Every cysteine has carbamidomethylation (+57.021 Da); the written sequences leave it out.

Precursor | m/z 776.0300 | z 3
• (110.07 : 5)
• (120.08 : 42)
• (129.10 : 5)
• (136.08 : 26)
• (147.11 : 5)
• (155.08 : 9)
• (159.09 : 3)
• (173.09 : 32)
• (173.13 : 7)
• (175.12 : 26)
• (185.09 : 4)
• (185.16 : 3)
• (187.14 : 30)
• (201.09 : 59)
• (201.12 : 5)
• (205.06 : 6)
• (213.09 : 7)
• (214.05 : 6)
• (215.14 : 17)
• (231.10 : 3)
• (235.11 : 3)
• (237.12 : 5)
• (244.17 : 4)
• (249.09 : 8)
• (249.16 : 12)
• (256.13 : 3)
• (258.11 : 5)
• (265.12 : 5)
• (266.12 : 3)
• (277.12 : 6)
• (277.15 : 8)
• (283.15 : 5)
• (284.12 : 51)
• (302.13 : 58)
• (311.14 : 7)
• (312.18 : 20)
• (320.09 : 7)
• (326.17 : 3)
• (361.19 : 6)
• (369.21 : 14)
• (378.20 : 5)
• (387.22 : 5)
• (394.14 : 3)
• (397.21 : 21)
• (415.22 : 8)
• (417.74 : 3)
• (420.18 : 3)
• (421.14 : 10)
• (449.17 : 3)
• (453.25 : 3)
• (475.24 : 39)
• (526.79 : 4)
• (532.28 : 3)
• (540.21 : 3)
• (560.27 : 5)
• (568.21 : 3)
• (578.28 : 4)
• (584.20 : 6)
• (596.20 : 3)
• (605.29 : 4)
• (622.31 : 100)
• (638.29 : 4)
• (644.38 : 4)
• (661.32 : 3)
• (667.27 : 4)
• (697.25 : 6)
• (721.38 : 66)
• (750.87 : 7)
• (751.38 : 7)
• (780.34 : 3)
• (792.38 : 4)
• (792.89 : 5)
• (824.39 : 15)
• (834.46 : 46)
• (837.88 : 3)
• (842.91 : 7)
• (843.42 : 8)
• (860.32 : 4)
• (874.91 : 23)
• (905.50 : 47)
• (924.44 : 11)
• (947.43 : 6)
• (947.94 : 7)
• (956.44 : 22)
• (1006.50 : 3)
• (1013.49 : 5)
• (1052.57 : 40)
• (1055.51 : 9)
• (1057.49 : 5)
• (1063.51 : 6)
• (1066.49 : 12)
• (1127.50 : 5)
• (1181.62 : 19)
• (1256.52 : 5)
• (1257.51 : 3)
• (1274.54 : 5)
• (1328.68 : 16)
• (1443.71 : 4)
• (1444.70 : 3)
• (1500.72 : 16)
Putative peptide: AETLYTM(ox)GDFEFALVFYHR
Confidence in the match: highly likely
Elemental formula: C109H152N24O31S; Calculated monoisotopic mass: 2325.0776 Da; From protein: Outer dynein arm-docking complex subunit 4 (ODAD4, Q96NG3); Residues: 88-106; Protein's organism: Homo sapiens
Labelled peaks: Imm-H (110.07), Imm-F (120.08), Imm-Y (136.08), a2 (173.09), y1 (175.12), int TL-CO (187.14), b2 (201.09), int M(ox)G (205.06), int ET-H2O (213.09), int TL (215.14), int ET (231.10), int YT-CO (237.12), int TM(ox) (249.09), int LY-CO (249.16), int YT (265.12), int FE (277.12), int LY (277.15), int FY-CO (283.15), b3-H2O (284.12), b3 (302.13), int FY (311.14), y2 (312.18), int M(ox)GD (320.09), y5^2+ (361.19), int TLY (378.20), a4 (387.22), b4-H2O (397.21), b4 (415.22), y6^2+ (417.74), int TM(ox)GD (421.14), int GDFE (449.17), y7^2+ (453.25), y3 (475.24), y8^2+ (526.79), b5-H2O (560.27), b5 (578.28), y4-NH3 (605.29), y4 (622.31), b6-H2O (661.32), y5 (721.38), y12^2+ (750.87), y12^2+ isotope (751.38), y13-CH4SO^2+ (792.38), y13^2+ (824.39), y6 (834.46), y14-CH4SO^2+ (842.91), y14-CH4SO^2+ isotope (843.42), y14^2+ (874.91), y7 (905.50), y15-CH4SO^2+ (924.44), y15-H2O^2+ (947.43), y15-H2O^2+ isotope (947.94), y15^2+ (956.44), y8 (1052.57), y17^2+ (1063.51), y9 (1181.62), b11-H2O (1256.52), b11 (1274.54), y10 (1328.68), y11 (1443.71), y12 (1500.72)

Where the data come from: Taxon: Homo sapiens. Digest: trypsin. Dissociation method: HCD.